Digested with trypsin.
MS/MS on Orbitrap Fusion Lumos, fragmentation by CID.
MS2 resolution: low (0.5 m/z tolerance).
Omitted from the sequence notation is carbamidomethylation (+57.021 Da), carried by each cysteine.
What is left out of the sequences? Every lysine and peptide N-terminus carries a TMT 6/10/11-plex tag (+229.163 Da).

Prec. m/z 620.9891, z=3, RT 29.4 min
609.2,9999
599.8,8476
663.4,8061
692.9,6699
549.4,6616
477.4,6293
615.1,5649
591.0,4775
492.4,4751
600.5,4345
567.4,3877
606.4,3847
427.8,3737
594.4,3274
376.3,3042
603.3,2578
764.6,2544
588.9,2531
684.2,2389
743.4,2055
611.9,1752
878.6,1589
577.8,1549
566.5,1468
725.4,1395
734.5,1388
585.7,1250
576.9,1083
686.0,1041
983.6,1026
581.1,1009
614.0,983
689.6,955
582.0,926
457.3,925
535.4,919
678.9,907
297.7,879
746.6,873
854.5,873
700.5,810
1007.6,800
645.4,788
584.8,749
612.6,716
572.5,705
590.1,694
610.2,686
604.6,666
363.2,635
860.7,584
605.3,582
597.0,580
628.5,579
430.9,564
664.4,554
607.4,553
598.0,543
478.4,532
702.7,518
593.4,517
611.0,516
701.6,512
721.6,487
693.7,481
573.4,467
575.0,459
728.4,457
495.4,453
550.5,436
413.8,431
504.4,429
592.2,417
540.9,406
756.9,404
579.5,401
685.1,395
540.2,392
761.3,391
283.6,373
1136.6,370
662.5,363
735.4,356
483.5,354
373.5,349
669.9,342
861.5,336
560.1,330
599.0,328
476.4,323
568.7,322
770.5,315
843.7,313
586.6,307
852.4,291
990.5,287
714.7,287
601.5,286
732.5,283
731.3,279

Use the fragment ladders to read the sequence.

Neutral precursor mass: 1859.945 Da, from m/z 620.9891 at charge 3+.

For the y series, read from the C-terminus and start from water plus a proton (19.018):
y1 376.3: +357.3 = K(+229.16)
y2 477.4: +101.1 = T
y3 606.4: +129.0 = E
y4 663.4: +57.0 = G
y5 764.6: +101.2 = T
y6 878.6: +114.0 = N
y7 1007.6: +129.0 = E
y8 1136.6: +129.0 = E
Gap from the last y ion to MH+: 724.4 = an unassigned stretch

The b ladder begins at 1.007 (a proton) and is read from the N-terminus:
b2 457.3: +456.3 = a gap, perhaps A + R, or L/I + N, or Q + V, after taking off the terminal +229.16
b3 594.4: +137.1 = H
b4 725.4: +131.0 = M
b5 854.5: +129.1 = E
b6 983.6: +129.1 = E

These steps get as far as [456.3]HMEENTGETK, leaving the gaps open.

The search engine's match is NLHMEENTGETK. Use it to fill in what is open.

[+229.1629]-NL accounts for the 456.3 gap (calc. 456.290).
Its calculated mass is 1859.945 Da, and the precursor gives 1859.945.

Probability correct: 99%
Marked peaks: 376.3 -> y(1); 477.4 -> y(2); 606.4 -> y(3); 663.4 -> y(4); 764.6 -> y(5); 878.6 -> y(6); 1007.6 -> y(7); 504.4 -> y(7) 2+; 1136.6 -> y(8); 457.3 -> b(2); 594.4 -> b(3); 297.7 -> b(3) 2+; 725.4 -> b(4); 854.5 -> b(5); 427.8 -> b(5) 2+; 983.6 -> b(6); 492.4 -> b(6) 2+; 549.4 -> b(7) 2+; 599.8 -> b(8) 2+; 628.5 -> b(9) 2+; 692.9 -> b(10) 2+; 743.4 -> b(11) 2+; 645.4 -> y(4)-H2O; 746.6 -> y(5)-H2O; 591.0 -> b(8)-H2O 2+; 734.5 -> b(11)-H2O 2+; 566.5 -> a(3); 615.1 -> parent-H2O 3+; 478.4 -> y(2) isotope; 607.4 -> y(3) isotope; 664.4 -> y(4) isotope